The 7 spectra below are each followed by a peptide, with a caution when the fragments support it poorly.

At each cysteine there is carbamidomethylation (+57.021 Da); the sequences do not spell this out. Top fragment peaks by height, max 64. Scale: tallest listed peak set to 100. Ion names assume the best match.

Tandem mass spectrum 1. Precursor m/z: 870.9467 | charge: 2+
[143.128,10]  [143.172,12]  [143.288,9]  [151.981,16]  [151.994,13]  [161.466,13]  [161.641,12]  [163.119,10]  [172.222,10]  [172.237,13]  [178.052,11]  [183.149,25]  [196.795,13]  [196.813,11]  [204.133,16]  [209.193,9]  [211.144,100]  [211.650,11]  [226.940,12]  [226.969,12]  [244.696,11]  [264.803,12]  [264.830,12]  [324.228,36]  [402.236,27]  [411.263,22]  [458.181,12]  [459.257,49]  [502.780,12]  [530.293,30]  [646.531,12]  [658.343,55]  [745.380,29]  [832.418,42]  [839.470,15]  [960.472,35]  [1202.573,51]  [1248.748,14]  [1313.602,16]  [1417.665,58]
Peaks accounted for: b2 211.144, y15 1417.665, y8 658.343, y13 1202.573, y5 459.257, y10 832.418, b3 324.228, y11 960.472, y6 530.293, y9 745.380, y4 402.236, a2 183.149, b4 411.263, y2 204.133, y14-17 1313.602
Call: (+26)-LALSQNQQSSGAAGPTGK, probable, 90%
Organism: Mus musculus

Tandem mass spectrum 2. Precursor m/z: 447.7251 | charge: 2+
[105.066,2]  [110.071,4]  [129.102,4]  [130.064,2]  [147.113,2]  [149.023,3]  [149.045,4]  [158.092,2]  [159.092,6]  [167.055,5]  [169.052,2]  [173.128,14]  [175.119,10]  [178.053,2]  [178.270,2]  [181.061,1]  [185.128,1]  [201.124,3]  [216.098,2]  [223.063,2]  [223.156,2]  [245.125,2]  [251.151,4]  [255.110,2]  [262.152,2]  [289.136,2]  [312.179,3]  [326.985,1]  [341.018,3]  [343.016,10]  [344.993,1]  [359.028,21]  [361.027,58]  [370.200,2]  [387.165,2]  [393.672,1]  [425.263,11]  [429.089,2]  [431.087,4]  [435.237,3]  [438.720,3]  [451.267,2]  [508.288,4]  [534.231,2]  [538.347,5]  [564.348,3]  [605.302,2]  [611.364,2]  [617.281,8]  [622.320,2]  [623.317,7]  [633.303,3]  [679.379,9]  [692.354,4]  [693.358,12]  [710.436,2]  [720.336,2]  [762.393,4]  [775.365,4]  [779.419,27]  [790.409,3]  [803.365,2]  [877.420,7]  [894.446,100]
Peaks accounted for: p 894.446, y6 779.419, y1 175.119, y5 623.317, y4 508.288, y6-17 762.393, b5 633.303, p-18^2+ 438.720, b2-17 255.110, y2-17 245.125, b6 720.336, b4 534.231, b3 387.165, y5-18 605.302, y2 262.152, y1-17 158.092
Call: DRDFVSR, secure, 99%
Molecular formula: C37H59N13O13
Organism: Mus musculus
Termini: one end was not made by the enzyme

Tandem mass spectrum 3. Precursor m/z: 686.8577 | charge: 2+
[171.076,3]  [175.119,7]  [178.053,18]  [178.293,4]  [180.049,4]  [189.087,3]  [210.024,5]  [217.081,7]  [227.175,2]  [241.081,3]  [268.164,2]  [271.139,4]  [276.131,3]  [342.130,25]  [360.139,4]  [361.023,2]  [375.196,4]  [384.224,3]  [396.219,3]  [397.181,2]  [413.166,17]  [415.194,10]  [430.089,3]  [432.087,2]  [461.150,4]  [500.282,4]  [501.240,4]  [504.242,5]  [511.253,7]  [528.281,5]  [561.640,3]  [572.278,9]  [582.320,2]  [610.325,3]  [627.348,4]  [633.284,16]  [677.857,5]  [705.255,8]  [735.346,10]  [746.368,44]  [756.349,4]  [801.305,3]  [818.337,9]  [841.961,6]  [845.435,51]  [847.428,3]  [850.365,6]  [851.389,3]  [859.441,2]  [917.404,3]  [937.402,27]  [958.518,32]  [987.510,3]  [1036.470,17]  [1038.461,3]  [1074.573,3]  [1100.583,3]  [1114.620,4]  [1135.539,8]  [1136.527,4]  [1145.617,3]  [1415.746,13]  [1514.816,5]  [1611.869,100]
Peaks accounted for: y7 845.435, y6 746.368, y8 958.518, y5 633.284, b4 415.194, y1 175.119, b5-17 511.253, p-18^2+ 677.857, y4 504.242, b5 528.281, a5 500.282, b6 627.348, y9 1114.620, y3 375.196, b6-17 610.325, internal NK(fo)L 384.224, b4-18 397.181
Call: GSNK(fo)LVIEEAER, probable, 90%
Molecular formula: C57H97N17O22
Organism: Mus musculus

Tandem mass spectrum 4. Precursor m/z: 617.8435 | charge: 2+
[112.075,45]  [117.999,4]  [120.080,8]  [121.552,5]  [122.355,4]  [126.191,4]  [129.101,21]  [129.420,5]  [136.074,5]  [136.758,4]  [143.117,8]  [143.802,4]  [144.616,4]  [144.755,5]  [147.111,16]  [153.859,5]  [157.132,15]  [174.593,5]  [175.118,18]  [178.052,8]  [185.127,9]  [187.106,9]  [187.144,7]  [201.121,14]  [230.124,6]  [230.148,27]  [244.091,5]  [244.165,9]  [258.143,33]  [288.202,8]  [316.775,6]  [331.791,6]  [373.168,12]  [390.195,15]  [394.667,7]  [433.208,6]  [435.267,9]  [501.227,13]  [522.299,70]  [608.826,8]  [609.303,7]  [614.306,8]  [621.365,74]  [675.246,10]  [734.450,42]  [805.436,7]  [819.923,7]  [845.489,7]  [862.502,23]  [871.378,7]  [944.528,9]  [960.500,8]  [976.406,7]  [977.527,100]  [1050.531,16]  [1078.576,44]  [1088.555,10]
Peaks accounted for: y8 977.527, y5 621.365, y4 522.299, y9 1078.576, y6 734.450, b2 258.143, a2 230.148, y7 862.502, a1 129.101, y1 175.118, b4 501.227, b3 373.168, y3 435.267, internal VS 187.106, y2 288.202, b5 614.306, p-18^2+ 608.826, immonium F 120.080, y8-17 960.500, y7-17 845.489, internal DQ 244.091
Call: K(fo)TDQLVSFLR, probable, 85%
Molecular formula: C55H91N15O17
Organism: Mus musculus

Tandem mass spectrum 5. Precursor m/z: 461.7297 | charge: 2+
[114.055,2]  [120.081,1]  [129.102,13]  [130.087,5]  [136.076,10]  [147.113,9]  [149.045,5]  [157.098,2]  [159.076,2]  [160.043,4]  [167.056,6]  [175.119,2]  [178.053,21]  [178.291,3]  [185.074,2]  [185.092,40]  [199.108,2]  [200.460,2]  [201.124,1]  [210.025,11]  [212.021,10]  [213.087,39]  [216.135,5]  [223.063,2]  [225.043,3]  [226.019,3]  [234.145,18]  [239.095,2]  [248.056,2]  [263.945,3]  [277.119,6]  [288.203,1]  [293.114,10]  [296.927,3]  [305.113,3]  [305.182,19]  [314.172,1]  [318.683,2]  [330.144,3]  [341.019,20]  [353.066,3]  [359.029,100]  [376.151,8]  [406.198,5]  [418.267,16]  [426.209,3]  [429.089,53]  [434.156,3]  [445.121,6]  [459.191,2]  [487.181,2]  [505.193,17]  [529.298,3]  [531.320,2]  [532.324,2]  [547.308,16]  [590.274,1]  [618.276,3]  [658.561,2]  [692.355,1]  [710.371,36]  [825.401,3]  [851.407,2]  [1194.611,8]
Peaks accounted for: a2 185.092, b2 213.087, y6 710.371, y3 305.182, y2 234.145, b4 505.193, y4 418.267, y5 547.308, y1-18 129.102, immonium Y 136.076, internal YE 293.114, y1 147.113, b3 376.151, y2-18 216.135, y1-17 130.087, internal YEI 406.198, y5-18 529.298, b5 618.276, y7 825.401, internal AS 159.076, b4-18 487.181, internal EIA 314.172, y4-17^2+ 201.124, y6-18 692.355
Call: (+26)-ADYEIASK, probable, 85%

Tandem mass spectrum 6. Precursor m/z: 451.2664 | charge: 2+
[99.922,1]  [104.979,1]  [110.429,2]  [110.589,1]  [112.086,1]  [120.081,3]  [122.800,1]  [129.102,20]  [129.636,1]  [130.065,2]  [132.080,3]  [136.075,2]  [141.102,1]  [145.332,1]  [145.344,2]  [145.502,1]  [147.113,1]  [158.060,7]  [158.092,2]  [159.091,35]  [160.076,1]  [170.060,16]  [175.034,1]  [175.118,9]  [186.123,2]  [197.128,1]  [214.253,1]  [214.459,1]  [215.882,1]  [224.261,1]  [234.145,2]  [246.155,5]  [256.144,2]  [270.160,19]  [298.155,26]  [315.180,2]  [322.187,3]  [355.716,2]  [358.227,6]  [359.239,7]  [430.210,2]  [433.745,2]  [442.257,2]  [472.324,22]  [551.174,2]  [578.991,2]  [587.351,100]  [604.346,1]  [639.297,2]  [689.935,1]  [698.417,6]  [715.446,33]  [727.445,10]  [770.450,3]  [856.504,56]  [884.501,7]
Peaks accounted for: y5 587.351, immonium W 159.091, y6 715.446, b2-17 298.155, y4 472.324, y1 175.118, y3 359.239, y6^2+ 358.227, y6-17 698.417, y2 246.155, b3 430.210, b2 315.180, p-18^2+ 442.257, y1-17 158.092, immonium R-17 112.086
Call: WKDLIAR, secure, 99%
Molecular formula: C42H68N12O10
Organism: Mus musculus
Termini: one end was not made by the enzyme

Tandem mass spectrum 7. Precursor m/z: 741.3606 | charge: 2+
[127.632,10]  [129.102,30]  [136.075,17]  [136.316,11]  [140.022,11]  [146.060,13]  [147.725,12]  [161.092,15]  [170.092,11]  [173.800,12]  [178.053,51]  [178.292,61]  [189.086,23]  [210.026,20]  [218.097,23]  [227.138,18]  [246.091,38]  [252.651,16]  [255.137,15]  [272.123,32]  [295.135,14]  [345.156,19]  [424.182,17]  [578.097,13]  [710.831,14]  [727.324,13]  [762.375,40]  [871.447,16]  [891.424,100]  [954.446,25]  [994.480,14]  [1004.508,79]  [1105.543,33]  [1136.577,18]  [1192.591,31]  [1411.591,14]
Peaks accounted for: y8 891.424, y9 1004.508, y7 762.375, y10 1105.543, b3-18 272.123, y11 1192.591, y1-18 129.102, b9 954.446, b2 189.086, a2 161.092
Call: STTSTIESFAAQE(-h2o)K, uncertain, 50%; or STTSTIES(-h2o)FAAQEK, outside chance, 35%
These differ only in where the modification sits.
Organism: Mus musculus

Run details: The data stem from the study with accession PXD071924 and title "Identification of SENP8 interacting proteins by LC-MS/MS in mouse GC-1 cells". The sample is from Mus musculus. Digest: trypsin. Instrument = Orbitrap Fusion Lumos. Fragment m/z values are singly charged equivalents where a charge could be assigned, and as recorded otherwise.